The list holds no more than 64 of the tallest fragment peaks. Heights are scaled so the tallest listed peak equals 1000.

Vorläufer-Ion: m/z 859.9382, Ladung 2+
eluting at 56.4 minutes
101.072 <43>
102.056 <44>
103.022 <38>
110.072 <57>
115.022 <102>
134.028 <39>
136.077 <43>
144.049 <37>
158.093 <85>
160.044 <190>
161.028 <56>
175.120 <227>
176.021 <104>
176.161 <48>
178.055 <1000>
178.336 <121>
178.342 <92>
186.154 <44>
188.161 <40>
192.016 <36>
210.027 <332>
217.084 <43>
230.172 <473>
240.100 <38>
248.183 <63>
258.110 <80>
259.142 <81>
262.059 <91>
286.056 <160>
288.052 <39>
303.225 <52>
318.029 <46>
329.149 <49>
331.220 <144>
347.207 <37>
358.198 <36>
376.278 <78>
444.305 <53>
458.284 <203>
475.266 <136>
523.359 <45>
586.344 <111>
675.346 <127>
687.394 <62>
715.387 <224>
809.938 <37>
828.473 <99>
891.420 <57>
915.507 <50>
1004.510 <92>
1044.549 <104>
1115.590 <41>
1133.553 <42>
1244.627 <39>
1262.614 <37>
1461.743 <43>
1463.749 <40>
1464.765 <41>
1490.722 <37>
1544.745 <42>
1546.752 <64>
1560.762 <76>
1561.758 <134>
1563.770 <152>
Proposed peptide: (+229.16)-K(+100.02)QELSEAEQATR
Estimated confidence: high
Formula: C68[13C]4H120N19[15N]O28; Theoretical neutral mass: 1717.8685 Da; Mass error: -3.9 ppm; Bond coverage: 10 of 11; Species: Homo sapiens; Residues the ladder does not order: A10-T11
Assignments:
immonium Q: 101.072
immonium E: 102.056
y1-NH3: 158.093
y1: 175.120
cleaved tag: 230.172
y2-NH3: 259.142
int AEQ: 329.149
y3: 347.207
b1: 458.284
y4: 475.266
b2: 586.344
y6: 675.346
a3: 687.394
b3: 715.387
b4: 828.473
y8: 891.420
b5: 915.507
y9: 1004.510
b6: 1044.549
b7: 1115.590
y10: 1133.553
b8: 1244.627

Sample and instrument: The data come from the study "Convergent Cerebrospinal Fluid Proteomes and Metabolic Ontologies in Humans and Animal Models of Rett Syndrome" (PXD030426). Species listed for the study: Homo sapiens and Rattus norvegicus. Tissue lysed in 8 M urea Tris buffer with protease and phosphatase inhibitors, trypsin digested overnight, TMT labelled and pooled; analysed on Orbitrap Fusion Lumos. Proteolysis: trypsin. Instrument = Orbitrap Fusion Lumos; fragmentation = HCD.